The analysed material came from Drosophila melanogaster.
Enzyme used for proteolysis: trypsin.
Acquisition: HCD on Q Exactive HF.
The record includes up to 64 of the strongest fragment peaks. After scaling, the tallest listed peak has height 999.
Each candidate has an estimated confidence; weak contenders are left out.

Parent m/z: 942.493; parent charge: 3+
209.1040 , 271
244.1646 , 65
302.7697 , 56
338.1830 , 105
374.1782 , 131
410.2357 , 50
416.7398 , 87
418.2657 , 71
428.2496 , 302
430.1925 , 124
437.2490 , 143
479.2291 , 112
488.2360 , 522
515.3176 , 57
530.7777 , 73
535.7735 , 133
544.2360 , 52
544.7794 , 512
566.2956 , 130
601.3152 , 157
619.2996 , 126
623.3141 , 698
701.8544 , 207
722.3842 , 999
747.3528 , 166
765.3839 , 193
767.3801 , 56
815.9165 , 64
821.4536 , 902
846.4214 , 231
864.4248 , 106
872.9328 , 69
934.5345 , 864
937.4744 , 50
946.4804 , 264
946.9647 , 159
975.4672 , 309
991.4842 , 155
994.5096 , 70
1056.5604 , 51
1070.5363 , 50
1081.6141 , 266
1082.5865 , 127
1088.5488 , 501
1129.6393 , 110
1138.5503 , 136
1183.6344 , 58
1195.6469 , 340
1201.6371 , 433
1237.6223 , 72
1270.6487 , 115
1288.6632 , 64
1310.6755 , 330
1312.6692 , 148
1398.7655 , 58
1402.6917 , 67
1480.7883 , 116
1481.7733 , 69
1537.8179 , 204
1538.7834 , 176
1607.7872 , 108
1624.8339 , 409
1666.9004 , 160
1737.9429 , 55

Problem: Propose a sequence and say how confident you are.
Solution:
1) AHTTAHQVELISGGLDNFLVVGEVYR (prob. 99%)

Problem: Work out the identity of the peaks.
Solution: b2 209.1040 | y2 338.1830 | b7++ 374.1782 | y3 437.2490 | b9-H2O++ 479.2291 | b9++ 488.2360 | b10-H2O++ 535.7735 | b10++ 544.7794 | y4 566.2956 | b11++ 601.3152 | b6 619.2996 | y5 623.3141 | b14++ 701.8544 | y6 722.3842 | b7 747.3528 | b16++ 815.9165 | y7 821.4536 | b8 846.4214 | b17-NH3++ 864.4248 | b17++ 872.9328 | y8 934.5345 | b18-H2O++ 937.4744 | b18++ 946.4804 | b9 975.4672 | b19-NH3++ 994.5096 | b10-H2O 1070.5363 | y9 1081.6141 | b10 1088.5488 | b11-H2O 1183.6344 | y10 1195.6469 | b11 1201.6371 | b12-H2O 1270.6487 | b12 1288.6632 | y11 1310.6755 | b14 1402.6917 | y13 1480.7883 | y14 1537.8179 | y15-NH3 1607.7872 | y15 1624.8339 | y16 1737.9429
Probably co-isolated: TAAIHAEAPEFVQM(ox)SVEQEILVTGIK, 3+, precursor 943.16. Ions: y4 418.2657 | b10 991.4842 | b11 1138.5503 | b12 1237.6223